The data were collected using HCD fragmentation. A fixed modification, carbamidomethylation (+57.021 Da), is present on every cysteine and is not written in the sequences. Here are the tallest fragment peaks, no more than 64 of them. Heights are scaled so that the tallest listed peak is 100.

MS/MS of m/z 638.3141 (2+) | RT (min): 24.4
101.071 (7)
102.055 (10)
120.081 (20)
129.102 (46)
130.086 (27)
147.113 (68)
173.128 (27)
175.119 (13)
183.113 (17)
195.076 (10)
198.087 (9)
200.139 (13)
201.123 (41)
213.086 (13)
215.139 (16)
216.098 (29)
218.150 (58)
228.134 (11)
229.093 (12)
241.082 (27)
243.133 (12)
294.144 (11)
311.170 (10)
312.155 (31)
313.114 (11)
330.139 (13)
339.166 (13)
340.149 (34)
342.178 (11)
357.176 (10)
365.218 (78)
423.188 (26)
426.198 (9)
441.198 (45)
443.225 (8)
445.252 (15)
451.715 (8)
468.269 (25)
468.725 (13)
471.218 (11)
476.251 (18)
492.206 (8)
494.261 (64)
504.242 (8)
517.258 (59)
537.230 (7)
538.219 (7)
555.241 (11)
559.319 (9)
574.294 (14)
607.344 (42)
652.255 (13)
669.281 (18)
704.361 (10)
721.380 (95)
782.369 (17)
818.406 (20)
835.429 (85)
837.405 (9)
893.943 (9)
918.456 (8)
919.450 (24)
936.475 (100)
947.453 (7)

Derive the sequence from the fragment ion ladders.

The 2+ precursor at m/z 638.3141 corresponds to a neutral mass of 1274.614 Da.

y series read C-terminus first; origin at water plus a proton (19.018):
y1 147.113: +128.095 = K
y2 218.150: +71.037 = A
y3 365.218: +147.068 = F
y4 494.261: +129.043 = E
y5 607.344: +113.083 = L/I
y6 721.380: +114.036 = N
y7 835.429: +114.049 = N
y8 936.475: +101.046 = T
End of the y ladder to MH+: 339.15 = an unassigned stretch

b ions, from the N-terminus, starting at a proton (1.007):
b 241.082: +240.075 = an unassigned stretch
b 340.149: +99.067 = V
b 441.198: +101.049 = T
b 555.241: +114.043 = N
b 669.281: +114.040 = N
b 782.369: +113.088 = L/I

Putting the steps together: [240.075]VTNNLEFAK. This is not a full sequence. L stands for leucine or isoleucine, which have the same mass.

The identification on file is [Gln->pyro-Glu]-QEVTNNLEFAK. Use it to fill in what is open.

240.075 Da is [Gln->pyro-Glu]-QE, whose residues add up to 240.075.
The whole peptide comes to 1274.614 Da, against 1274.614 measured.

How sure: secure
Ion assignments:
147.113  y1
218.150  y2
365.218  y3
494.261  y4
607.344  y5
721.380  y6
835.429  y7
936.475  y8
241.082  b2
340.149  b3
441.198  b4
555.241  b5
669.281  b6
782.369  b7
129.102  y1-H2O
130.086  y1-NH3
200.139  y2-H2O
201.123  y2-NH3
476.251  y4-H2O
704.361  y6-NH3
818.406  y7-NH3
919.450  y8-NH3
423.188  b4-H2O
537.230  b5-H2O
538.219  b5-NH3
652.255  b6-NH3
213.086  a2
312.155  a3
198.087  int TN-H2O
215.139  int LE-CO
216.098  int TN
228.134  int NL
229.093  int NN
243.133  int LE
330.139  int TNN
339.166  int NLE-H2O
342.178  int NNL
357.176  int NLE
443.225  int TNNL
471.218  int NNLE
504.242  int NLEF
101.071  Q immonium
102.055  E immonium
120.081  F immonium